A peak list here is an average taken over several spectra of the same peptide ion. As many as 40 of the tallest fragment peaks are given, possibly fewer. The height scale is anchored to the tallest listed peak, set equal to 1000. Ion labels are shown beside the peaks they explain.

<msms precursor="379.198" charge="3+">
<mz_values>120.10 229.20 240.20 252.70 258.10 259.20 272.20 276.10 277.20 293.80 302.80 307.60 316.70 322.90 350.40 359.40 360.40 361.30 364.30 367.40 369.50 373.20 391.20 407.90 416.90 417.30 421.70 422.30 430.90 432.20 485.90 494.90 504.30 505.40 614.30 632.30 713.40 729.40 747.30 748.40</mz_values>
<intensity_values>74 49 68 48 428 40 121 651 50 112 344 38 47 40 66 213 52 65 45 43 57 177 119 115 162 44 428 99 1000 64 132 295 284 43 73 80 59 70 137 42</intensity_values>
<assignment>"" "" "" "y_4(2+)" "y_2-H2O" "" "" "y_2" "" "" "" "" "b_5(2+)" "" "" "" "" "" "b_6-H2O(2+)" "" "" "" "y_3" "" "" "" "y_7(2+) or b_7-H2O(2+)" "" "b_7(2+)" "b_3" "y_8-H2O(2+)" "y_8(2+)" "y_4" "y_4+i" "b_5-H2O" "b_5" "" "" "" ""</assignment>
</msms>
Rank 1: FFHSIIDEK
Conf.: 99%
Modified residues: none
Theoretical neutral mass: 1134.5710 Da
From protein: Putative glutathione S-transferase C460.02c (SPBC460.02c, B5BP46)
Species: Schizosaccharomyces pombe
Order taken from the database: F2-H3, S4-I5, E8-K9

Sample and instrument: Sample: Schizosaccharomyces pombe. Note that fragmentation was by CID. Fragment tolerance: 0.5 m/z.